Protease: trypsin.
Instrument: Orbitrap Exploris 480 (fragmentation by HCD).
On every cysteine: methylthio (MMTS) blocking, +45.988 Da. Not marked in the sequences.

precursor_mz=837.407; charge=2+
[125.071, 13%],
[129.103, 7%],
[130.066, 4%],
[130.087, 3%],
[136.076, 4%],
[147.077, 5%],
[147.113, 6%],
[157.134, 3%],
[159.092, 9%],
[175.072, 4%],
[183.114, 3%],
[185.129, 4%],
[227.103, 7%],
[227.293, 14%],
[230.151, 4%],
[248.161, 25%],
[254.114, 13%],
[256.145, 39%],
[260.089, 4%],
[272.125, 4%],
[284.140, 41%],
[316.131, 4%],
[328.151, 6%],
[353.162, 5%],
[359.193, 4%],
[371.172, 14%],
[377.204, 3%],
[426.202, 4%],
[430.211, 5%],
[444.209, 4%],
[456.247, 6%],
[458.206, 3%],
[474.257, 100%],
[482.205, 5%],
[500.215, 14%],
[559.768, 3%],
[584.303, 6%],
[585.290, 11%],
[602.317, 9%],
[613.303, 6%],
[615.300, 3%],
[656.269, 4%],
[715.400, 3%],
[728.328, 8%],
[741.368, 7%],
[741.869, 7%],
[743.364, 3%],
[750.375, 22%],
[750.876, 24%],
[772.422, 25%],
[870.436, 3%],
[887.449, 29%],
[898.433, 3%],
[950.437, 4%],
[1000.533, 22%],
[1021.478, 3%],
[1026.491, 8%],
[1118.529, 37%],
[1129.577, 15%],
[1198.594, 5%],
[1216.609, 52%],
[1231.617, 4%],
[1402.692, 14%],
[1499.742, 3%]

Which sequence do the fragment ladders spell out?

Taking the precursor at m/z 837.407 with its charge of 2+, we get a neutral mass of 1672.799 Da.

y series | from C-terminus | start H2O + H+ (19.018):
y1 147.113: +128.095 = K
y2 248.161: +101.048 = T
y3 377.204: +129.043 = E
y4 474.257: +97.053 = P
y5 602.317: +128.060 = Q
y6 715.400: +113.083 = L/I
y7 772.422: +57.022 = G
y8 887.449: +115.027 = D
y9 1000.533: +113.084 = L/I
y10 1129.577: +129.044 = E
y11 1216.609: +87.032 = S
y12 1402.692: +186.083 = W
y13 1499.742: +97.050 = P
Mass difference, last y ion to MH+: 174.06 = possibly S + S

In the b series, reading runs from the N-terminus and begins at a proton (1.007):
b2 175.072: +174.065 = possibly S + S
b3 272.125: +97.053 = P
b4 458.206: +186.081 = W

Combined: [174.065]PWSELDGLQPETK. These steps give only the mass of each gap. Mass does not tell L from I, so L stands for either.

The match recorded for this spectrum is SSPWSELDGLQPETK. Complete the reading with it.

SS weighs 174.064, for the gap of 174.065.
Peptide mass: 1672.794 Da (calculated).

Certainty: 0.99
Fragment annotation:
m/z 147.113: y(1)
m/z 248.161: y(2)
m/z 377.204: y(3)
m/z 474.257: y(4)
m/z 602.317: y(5)
m/z 715.400: y(6)
m/z 772.422: y(7)
m/z 887.449: y(8)
m/z 1000.533: y(9)
m/z 1129.577: y(10)
m/z 1216.609: y(11)
m/z 1402.692: y(12)
m/z 1499.742: y(13)
m/z 750.375: y(13)²⁺
m/z 175.072: b(2)
m/z 272.125: b(3)
m/z 458.206: b(4)
m/z 129.103: y(1)-H2O
m/z 130.087: y(1)-NH3
m/z 230.151: y(2)-H2O
m/z 359.193: y(3)-H2O
m/z 456.247: y(4)-H2O
m/z 584.303: y(5)-H2O
m/z 585.290: y(5)-NH3
m/z 1198.594: y(11)-H2O
m/z 741.368: y(13)-H2O²⁺
m/z 254.114: b(3)-H2O
m/z 656.269: b(6)-H2O
m/z 147.077: a(2)
m/z 430.211: a(4)
m/z 227.103: internal PE
m/z 256.145: internal PW-CO
m/z 284.140: internal PW
m/z 328.151: internal PET
m/z 353.162: internal SPW-H2O
m/z 371.172: internal SPW
m/z 500.215: internal PWSE
m/z 613.303: internal PWSEL
m/z 728.328: internal PWSELD
m/z 159.092: imm(W)
m/z 741.869: y(13)-H2O²⁺ M+1
m/z 750.876: y(13)²⁺ M+1